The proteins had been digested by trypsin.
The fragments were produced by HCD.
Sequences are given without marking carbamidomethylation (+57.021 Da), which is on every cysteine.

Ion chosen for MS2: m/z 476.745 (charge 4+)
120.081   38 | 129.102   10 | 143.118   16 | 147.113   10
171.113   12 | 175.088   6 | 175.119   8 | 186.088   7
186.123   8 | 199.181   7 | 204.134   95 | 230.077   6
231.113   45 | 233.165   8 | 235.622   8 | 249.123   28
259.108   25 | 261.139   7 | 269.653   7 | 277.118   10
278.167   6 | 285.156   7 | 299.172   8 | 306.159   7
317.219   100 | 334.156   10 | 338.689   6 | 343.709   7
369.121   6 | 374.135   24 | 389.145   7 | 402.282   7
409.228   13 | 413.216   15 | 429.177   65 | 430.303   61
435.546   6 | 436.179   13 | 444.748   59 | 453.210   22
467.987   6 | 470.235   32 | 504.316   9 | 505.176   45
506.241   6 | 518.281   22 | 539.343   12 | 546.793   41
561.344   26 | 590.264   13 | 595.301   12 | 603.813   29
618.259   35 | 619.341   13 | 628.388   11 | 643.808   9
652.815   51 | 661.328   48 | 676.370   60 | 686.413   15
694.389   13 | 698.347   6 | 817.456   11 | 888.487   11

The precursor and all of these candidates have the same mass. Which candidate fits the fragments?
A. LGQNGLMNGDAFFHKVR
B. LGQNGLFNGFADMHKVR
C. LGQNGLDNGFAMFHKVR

Best fit: C

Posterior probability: 0.99
Fragment ions: 444.748 -> y7++ | 652.815 -> y11-NH3++ | 661.328 -> y11++ | 546.793 -> y9++ | 120.081 -> imm. F | 470.235 -> b5 | 603.813 -> y10++ | 453.210 -> b5-NH3 | 518.281 -> y8++ | 143.118 -> a2 | 686.413 -> y5 | 413.216 -> b4 | 409.228 -> y6++ | 595.301 -> y10-NH3++ | 171.113 -> b2 | 539.343 -> y4 | 888.487 -> y7 | 817.456 -> y6 | 299.172 -> b3 | 175.119 -> y1 | 402.282 -> y3 | 343.709 -> y5++ | 285.156 -> internal NGL | 698.347 -> b7